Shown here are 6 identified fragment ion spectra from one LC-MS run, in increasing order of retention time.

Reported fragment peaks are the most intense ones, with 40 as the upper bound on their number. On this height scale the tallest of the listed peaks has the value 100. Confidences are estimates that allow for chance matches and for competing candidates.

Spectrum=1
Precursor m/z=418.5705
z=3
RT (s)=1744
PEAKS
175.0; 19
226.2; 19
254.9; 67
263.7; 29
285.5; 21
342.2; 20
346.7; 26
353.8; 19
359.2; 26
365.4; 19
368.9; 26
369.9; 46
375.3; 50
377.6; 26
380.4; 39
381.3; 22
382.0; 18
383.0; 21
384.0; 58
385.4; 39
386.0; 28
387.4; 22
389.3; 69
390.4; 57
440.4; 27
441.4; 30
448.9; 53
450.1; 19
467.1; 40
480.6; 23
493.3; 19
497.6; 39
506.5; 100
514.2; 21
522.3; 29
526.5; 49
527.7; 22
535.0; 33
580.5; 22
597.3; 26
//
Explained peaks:
175.0,y1 +R
389.3,y3 +TL
526.5,y4 +H
597.3,y5 +A
448.9,y8²⁺ +VSL
506.5,y9²⁺ +D
226.2,b2-NH3
263.7,y4²⁺ or b5-H2O²⁺
ID: NKDVSLAHTLR
Probability correct: 0.99
Bond coverage: 6 of 10

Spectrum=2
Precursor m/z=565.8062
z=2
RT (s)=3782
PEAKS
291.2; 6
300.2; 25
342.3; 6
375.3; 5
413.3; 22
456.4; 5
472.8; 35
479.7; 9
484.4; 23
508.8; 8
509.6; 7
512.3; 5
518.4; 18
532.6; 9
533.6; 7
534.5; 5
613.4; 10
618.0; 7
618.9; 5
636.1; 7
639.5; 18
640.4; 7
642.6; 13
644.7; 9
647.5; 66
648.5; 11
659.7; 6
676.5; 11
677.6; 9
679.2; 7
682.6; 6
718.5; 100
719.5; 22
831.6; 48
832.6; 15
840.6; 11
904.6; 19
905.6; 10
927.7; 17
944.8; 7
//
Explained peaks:
291.2,y3 +SGK
518.4,y5 +NL
647.5,y6 +E
718.5,y7 +A
831.6,y8 +L
944.8,y9 +I
472.8,y9²⁺
300.2,b3 +ADI
413.3,b4 +L
484.4,b5 +A
613.4,b6 +E
840.6,b8 +NL
456.4,a5
927.7,b9 or y9-NH3
648.5,y6+i
719.5,y7+i
832.6,y8+i
ID: ADILAENLSGK
Probability correct: 0.99
Bond coverage: 6 of 10

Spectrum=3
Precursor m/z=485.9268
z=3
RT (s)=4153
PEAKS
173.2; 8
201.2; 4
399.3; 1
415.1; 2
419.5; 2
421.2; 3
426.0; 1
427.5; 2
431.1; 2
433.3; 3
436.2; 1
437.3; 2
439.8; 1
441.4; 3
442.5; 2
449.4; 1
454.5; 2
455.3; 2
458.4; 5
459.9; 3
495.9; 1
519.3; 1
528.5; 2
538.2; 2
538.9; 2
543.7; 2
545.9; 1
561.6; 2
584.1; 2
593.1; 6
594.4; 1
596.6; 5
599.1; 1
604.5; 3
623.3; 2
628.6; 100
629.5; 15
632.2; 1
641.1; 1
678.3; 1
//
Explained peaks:
528.5,y8²⁺
593.1,y9²⁺ +E
628.6,y10²⁺ +A
201.2,b2 +TV
459.9,b8²⁺
173.2,a2
ID: TVAELQEM(ox)IHLR
Probability correct: 0.90
Bond coverage: 4 of 11

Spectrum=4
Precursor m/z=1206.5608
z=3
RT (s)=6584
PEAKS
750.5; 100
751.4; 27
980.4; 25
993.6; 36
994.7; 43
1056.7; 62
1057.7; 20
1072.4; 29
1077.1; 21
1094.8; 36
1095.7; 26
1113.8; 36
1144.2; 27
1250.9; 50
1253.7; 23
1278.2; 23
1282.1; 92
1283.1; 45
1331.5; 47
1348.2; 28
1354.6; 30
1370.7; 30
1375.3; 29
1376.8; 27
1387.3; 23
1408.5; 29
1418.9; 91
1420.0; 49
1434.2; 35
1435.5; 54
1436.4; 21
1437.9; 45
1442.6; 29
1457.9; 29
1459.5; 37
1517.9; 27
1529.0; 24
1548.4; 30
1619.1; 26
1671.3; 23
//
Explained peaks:
750.5,y7
993.6,y10 +SGV
1094.8,y11 +T
1370.7,y13 +EF
1457.9,y14 +S
1331.5,y27²⁺
1056.7,b11
1113.8,b12 +G
1529.0,b17
980.4,b21²⁺
1072.4,b23-H2O²⁺
751.4,y7+i
1057.7,b11+i
ID: IGVIDASDADVGGDGSVDDSLTTSEFTSGVSSSNSIR
Probability correct: 0.85
Runners-up: something else (0.15)
Bond coverage: 10 of 36

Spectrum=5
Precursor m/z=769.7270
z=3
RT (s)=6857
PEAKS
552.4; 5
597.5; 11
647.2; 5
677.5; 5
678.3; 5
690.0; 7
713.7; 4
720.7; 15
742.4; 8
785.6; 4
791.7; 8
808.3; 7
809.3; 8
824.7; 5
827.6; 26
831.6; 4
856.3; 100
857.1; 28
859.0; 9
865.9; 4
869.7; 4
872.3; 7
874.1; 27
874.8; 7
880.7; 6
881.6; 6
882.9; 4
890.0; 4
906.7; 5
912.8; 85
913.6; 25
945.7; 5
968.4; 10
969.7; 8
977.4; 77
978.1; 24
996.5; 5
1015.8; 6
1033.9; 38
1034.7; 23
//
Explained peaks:
720.7,y13²⁺
827.6,y15²⁺ +DV
856.3,y16²⁺ +G
912.8,y17²⁺ +I
977.4,y18²⁺ +E
1033.9,y19²⁺ +L
597.5,y11²⁺ or b6
ID: AGILEIGDVFVVNKADM(ox)EGASR
Probability correct: 0.90
Bond coverage: 6 of 21

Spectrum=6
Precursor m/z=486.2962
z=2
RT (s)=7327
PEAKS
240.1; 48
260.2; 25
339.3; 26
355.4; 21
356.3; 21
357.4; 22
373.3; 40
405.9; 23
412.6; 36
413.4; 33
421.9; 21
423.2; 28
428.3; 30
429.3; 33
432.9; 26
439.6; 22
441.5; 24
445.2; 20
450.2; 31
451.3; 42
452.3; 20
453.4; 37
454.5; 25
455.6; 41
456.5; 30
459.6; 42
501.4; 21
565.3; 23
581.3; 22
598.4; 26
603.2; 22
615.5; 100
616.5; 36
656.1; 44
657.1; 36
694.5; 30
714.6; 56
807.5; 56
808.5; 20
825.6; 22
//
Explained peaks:
260.2,y2 +LK
373.3,y3 +L
501.4,y4 +K
615.5,y5 +N
714.6,y6 +V
421.9,y7²⁺ +Q
357.4,b3 +EQV
825.6,b7
355.4,y3-H2O
356.3,y3-NH3
598.4,y5-NH3
240.1,b2-H2O
339.3,b3-H2O
581.3,b5-H2O
694.5,b6-H2O
807.5,b7-H2O
616.5,y5+i
ID: EQVNKLLK
Probability correct: 0.99
Bond coverage: 7 of 7

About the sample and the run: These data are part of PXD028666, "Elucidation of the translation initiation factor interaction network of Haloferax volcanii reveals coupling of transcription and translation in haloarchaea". Species: Haloferax volcanii. Sample conditions: material: cytoplasmic extract, nickel affinity eluate; extract: His6-tag co-affinity isolation, tryptic digest. Proteins were subjected to digestion with trypsin. How were the spectra acquired? On LTQ Orbitrap Velos, using CID. Fragment m/z values are accurate only to about 0.5.